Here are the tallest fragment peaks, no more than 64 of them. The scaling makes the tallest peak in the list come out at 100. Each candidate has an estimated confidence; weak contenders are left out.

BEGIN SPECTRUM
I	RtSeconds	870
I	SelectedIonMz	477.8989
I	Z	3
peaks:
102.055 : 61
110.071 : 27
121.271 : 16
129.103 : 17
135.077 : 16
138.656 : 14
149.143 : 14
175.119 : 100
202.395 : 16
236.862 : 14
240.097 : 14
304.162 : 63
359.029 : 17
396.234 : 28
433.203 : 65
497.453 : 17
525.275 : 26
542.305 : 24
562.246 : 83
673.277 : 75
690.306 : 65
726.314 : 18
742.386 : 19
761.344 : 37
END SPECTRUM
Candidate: RKEQEAQEEER
Confidence: 99%
Mass error: -0.1 ppm
Share of listed intensity explained: 77%
Source protein: LIM domain only 7 (Lmo7, A0AAQ4VMW3)
Residues: 1355-1365
Precursor neutral mass: 1430.675 Da
Order taken from the database: R1-Q4
Labelled peaks: y1 = 175.119, y4 = 562.246, y5-NH3 = 673.277, y3 = 433.203, y5 = 690.306, y2 = 304.162, immonium E = 102.055, y6 = 761.344, b3-H2O = 396.234, b4-NH3 = 525.275, b4 = 542.305, b6 = 742.386

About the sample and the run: Source organism: Mus musculus. Protease used: trypsin. Setup: Q Exactive Plus, HCD.